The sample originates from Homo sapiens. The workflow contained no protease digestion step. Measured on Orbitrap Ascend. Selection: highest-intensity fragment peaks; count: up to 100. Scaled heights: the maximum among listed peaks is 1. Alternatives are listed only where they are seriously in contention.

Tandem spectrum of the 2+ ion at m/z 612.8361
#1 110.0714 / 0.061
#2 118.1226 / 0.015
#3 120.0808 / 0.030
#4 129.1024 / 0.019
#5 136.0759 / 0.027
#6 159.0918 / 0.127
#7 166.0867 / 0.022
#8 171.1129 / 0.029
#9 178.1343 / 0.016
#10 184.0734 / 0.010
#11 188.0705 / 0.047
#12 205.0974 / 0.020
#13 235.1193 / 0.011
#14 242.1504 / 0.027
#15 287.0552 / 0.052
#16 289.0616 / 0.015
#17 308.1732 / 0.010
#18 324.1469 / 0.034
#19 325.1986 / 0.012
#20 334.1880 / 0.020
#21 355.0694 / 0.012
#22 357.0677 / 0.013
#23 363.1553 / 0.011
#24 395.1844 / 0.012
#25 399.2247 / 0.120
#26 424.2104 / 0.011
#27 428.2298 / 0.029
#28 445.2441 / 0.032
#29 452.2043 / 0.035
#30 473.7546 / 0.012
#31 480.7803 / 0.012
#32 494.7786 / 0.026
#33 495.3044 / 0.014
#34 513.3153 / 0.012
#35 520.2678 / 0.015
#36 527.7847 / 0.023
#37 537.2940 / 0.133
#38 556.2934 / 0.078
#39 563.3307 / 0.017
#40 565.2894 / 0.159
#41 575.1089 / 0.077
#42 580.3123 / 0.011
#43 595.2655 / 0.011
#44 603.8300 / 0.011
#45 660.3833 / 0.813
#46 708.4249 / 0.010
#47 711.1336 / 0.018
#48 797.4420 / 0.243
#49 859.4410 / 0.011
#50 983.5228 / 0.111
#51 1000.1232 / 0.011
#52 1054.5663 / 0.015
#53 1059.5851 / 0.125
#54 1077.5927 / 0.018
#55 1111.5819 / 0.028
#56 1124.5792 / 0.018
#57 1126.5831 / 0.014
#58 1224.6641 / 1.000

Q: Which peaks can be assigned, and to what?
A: 166.0867 y1 +F, 563.3307 y5, 660.3833 y6 +P, 797.4420 y7 +H, 399.2247 y7^2+, 983.5228 y8 +W, 1054.5663 y9 +A, 527.7847 y9^2+, 1111.5819 y10 +G, 556.2934 y10^2+, 171.1129 b2 +IG, 242.1504 b3 +A, 428.2298 b4 +W, 565.2894 b5 +H, 445.2441 b8^2+ +PAR, 494.7786 b9^2+ +V, 1059.5851 b10 +A, 537.2940 a5, 603.8300 precursor-H2O^2+, 1224.6641 precursor, 235.1193 internal-HP, 324.1469 internal-WH, 325.1986 internal-PAR, 395.1844 internal-AWH, 452.2043 internal-GAWH, 495.3044 internal-PARVA, 110.0714 immonium H, 120.0808 immonium F, 159.0918 immonium W

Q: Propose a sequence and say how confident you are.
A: IGAWHPARVAF
Confidence in the match: secure
Other candidates: nothing close